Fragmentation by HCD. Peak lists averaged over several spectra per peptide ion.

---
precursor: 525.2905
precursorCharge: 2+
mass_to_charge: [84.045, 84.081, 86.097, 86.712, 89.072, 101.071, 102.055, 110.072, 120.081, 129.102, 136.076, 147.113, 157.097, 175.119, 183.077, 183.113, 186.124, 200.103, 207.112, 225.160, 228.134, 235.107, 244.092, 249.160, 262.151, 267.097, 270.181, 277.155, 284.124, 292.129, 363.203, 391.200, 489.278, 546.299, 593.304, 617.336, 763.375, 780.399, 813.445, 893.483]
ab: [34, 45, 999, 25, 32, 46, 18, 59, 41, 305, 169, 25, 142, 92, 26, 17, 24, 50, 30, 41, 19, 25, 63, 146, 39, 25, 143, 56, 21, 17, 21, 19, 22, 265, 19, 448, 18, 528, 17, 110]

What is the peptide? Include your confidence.
GVIYAGNLSR
Match probability: 99%

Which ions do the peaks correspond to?
175.119 = y1; 262.151 = y2; 489.278 = y4; 546.299 = y5; 617.336 = y6; 780.399 = y7; 893.483 = y8; 157.097 = b2; 270.181 = b3; 763.375 = y7-NH3; 129.102 = a2; 207.112 = int(YA-CO); 228.134 = int(NL); 235.107 = int(YA); 249.160 = int(IY-CO); 277.155 = int(IY); 292.129 = int(YAG); 86.097 = imm. L/I; 136.076 = imm. Y

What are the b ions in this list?
b2 and b3.